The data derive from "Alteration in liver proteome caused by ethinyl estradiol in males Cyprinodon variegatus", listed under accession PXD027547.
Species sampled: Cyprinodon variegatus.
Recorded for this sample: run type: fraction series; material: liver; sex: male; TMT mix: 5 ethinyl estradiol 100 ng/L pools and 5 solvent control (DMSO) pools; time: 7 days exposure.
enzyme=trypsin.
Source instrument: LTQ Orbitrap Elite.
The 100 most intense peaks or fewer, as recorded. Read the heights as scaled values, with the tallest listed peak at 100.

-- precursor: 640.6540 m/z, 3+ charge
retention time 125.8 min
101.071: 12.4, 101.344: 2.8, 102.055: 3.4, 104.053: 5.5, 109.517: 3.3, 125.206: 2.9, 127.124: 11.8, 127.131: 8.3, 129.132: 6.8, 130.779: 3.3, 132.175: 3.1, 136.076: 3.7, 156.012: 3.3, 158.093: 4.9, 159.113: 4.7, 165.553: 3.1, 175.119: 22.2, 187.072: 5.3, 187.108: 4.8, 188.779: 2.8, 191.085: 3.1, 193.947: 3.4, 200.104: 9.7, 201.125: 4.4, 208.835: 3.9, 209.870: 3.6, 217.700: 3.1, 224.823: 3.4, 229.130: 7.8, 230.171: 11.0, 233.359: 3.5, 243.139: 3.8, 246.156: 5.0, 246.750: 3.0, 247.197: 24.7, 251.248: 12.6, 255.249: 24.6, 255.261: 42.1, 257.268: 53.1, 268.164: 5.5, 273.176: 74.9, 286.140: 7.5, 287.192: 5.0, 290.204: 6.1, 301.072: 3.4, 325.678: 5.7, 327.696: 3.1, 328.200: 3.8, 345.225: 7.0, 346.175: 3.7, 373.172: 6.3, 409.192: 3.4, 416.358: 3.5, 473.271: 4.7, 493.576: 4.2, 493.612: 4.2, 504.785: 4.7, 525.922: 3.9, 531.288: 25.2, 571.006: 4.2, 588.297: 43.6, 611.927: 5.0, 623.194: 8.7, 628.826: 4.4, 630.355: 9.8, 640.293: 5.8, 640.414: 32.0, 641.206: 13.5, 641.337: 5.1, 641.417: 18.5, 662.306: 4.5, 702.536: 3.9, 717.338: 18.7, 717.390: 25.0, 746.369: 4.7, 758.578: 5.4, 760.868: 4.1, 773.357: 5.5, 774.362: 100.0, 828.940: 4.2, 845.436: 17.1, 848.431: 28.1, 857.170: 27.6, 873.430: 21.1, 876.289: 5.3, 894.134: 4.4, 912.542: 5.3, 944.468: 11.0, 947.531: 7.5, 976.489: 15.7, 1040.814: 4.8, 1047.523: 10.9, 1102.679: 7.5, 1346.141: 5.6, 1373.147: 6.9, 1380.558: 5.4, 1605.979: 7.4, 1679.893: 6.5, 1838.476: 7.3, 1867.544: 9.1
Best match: [TMT6plex]-GWDEGVAQMSVGEVAR
Probability correct: 99%
Precursor error: -0.4 ppm | Share of listed intensity explained: 43% | Bonds covered: 14 of 15 | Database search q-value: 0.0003 | Observed mass: 1918.940 Da
Ions assigned:
| m/z | ion |
|---|---|
| 101.07 | imm(Q) |
| 102.06 | imm(E) |
| 104.05 | imm(M) |
| 127.12 | tag reporter |
| 127.13 | tag reporter |
| 129.13 | tag reporter |
| 158.09 | y1-NH3 |
| 175.12 | y1 |
| 229.13 | y2-NH3 |
| 230.17 | intact tag |
| 246.16 | y2 |
| 286.14 | int(EGV) |
| 287.19 | b1 |
| 328.20 | y3-NH3 |
| 345.23 | y3 |
| 373.17 | int(SVGE) |
| 473.27 | b2 |
| 531.29 | y5 |
| 588.30 | b3 |
| 630.36 | y6 |
| 717.34 | b4 |
| 717.39 | y7 |
| 746.37 | a5 |
| 774.36 | b5 |
| 845.44 | a6 |
| 848.43 | y8 |
| 873.43 | b6 |
| 944.47 | b7 |
| 976.49 | y9 |
| 1047.52 | y10 |